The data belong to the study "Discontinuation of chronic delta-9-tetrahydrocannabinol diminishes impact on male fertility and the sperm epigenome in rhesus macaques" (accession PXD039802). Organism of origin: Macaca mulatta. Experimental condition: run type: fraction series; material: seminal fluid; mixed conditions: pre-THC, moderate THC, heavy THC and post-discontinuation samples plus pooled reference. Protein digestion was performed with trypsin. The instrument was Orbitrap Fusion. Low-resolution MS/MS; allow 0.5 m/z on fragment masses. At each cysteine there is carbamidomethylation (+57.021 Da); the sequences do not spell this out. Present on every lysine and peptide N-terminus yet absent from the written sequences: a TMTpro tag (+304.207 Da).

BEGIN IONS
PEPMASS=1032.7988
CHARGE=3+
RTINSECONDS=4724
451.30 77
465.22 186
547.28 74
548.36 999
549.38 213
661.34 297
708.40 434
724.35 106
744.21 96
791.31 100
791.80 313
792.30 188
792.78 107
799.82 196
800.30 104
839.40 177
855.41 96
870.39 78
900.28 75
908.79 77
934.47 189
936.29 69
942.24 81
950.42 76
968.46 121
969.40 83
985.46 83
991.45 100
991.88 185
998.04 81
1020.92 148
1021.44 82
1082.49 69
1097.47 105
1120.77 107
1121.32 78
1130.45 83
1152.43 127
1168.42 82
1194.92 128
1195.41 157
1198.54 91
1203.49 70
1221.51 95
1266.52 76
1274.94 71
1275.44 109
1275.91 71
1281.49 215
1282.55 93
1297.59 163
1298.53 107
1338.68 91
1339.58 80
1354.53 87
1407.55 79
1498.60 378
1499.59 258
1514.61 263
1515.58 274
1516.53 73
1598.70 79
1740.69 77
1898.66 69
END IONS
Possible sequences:
* CPVCLSM[+15.9949]EGCPEGTTEEMCPK	0.99
Modifications: oxidation on M7
Molecular formula: C113[13C]14H208N28[15N]4O44S6
Explained intensity: 55%
Measured neutral mass: 3095.375 Da
Stretches of unproven order: P2-V3, C4-L5, P11-E12, G13-T14
Peak identities: 451.30 y1, 465.22 b1, 548.36 y2, 549.38 y2 iso1, 661.34 b3, 708.40 y3, 791.80 y11 2+, 839.40 y4, 900.28 y13 2+, 934.47 b5, 968.46 y5, 969.40 y5 iso1, 991.45 b15-H2O 2+, 1021.44 b6, 1097.47 y6, 1168.42 b7, 1195.41 b18 2+, 1198.54 y7, 1275.44 b19 2+, 1297.59 b8, 1298.53 b8 iso1, 1338.68 y9-H2O, 1354.53 b9, 1514.61 b10, 1515.58 b10 iso1, 1740.69 b12, 1898.66 b14